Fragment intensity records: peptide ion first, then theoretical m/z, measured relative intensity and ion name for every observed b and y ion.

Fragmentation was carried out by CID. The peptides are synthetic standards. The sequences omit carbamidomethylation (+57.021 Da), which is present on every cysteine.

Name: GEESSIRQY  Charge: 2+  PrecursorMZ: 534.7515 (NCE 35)
182.081;28[y1] 187.071;34[b2] 310.140;28[y2] 316.114;18[b3] 333.682;1[y5^2] 377.198;1[y6^2] 380.185;3[b7^2] 403.146;16[b4] 441.719;32[y7^2] 444.215;37[b8^2]
466.241;100[y3] 490.178;19[b5] 506.241;5[y8^2] 579.325;53[y4] 603.262;24[b6] 666.357;43[y5] 753.389;61[y6] 759.363;73[b7] 882.432;34[y7] 887.422;61[b8]

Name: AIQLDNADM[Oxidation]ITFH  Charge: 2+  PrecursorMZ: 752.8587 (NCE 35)
303.145;9[y2] 313.187;30[b3] 404.193;44[y3] 426.271;15[b4] 482.713;1[y8^2] 517.277;19[y4] 540.227;1[y9^2] 541.298;20[b5] 655.341;13[b6] 660.798;100[y11^2]
664.312;15[y5] 717.340;4[y12^2] 726.378;18[b7] 779.339;46[y6] 841.405;6[b8] 850.376;31[y7] 964.419;50[y8] 988.440;13[b9] 1079.446;78[y9] 1101.525;40[b10]
1192.530;58[y10] 1202.572;9[b11] 1320.589;5[y11] 1349.641;6[b12]

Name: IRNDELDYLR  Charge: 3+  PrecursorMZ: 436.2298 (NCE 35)
175.119;2[y1] 192.621;1[b3^2] 226.137;4[y3^2] 250.135;3[b4^2] 270.192;2[b2] 283.650;18[y4^2] 288.203;15[y2] 314.656;30[b5^2] 340.192;33[y5^2] 371.198;68[b6^2]
384.235;1[b3] 404.714;1[y6^2] 428.712;55[b7^2] 451.266;40[y3] 462.227;1[y7^2] 499.262;4[b4] 510.243;11[b8^2] 519.249;1[y8^2] 566.293;100[y4] 597.299;1[y9^2]
628.305;47[b5] 679.377;16[y5] 741.389;11[b6] 808.420;1[y6] 856.416;2[b7] 1019.479;1[b8]